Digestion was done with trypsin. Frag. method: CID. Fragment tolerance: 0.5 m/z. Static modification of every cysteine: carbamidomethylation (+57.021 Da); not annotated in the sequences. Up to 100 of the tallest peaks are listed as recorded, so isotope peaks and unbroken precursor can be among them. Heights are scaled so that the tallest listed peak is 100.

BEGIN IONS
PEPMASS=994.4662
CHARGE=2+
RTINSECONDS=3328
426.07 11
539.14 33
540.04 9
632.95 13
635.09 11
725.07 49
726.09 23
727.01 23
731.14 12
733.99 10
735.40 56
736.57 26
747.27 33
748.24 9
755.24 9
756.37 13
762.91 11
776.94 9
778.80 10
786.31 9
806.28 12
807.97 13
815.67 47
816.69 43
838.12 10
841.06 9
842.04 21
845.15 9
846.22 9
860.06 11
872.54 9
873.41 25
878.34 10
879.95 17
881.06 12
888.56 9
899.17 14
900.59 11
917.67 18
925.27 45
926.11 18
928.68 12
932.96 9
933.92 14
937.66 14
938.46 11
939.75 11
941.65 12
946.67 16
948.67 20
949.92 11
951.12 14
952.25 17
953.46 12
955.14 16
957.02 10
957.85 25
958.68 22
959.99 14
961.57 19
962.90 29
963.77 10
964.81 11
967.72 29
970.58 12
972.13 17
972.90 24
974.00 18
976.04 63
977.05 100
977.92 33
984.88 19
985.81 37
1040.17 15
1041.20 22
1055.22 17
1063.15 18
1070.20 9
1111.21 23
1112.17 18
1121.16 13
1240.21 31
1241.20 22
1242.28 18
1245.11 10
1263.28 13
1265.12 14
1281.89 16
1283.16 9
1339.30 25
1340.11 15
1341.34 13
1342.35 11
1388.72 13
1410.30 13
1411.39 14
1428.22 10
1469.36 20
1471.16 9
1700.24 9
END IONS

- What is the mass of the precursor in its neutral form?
  1986.918 Da; that is (m/z − 1.00728) times 2.

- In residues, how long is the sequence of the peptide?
  17 residues in total.

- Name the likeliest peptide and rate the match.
  NQDGYAVEADSLWLHNR [confident, 99%]

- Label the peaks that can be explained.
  [(426.07, "y3"), (539.14, "y4"), (540.04, "y4 iso1"), (725.07, "y5"), (726.09, "y5 iso1"), (731.14, "b7-NH3"), (815.67, "y14++"), (838.12, "y6"), (860.06, "b8-NH3"), (873.41, "y15++"), (925.27, "y7"), (926.11, "y7 iso1"), (1040.17, "y8"), (1063.15, "b10"), (1111.21, "y9"), (1112.17, "y9 iso1"), (1240.21, "y10"), (1241.20, "y10 iso1"), (1263.28, "b12"), (1339.30, "y11"), (1340.11, "y11 iso1"), (1410.30, "y12"), (1411.39, "y12 iso1")]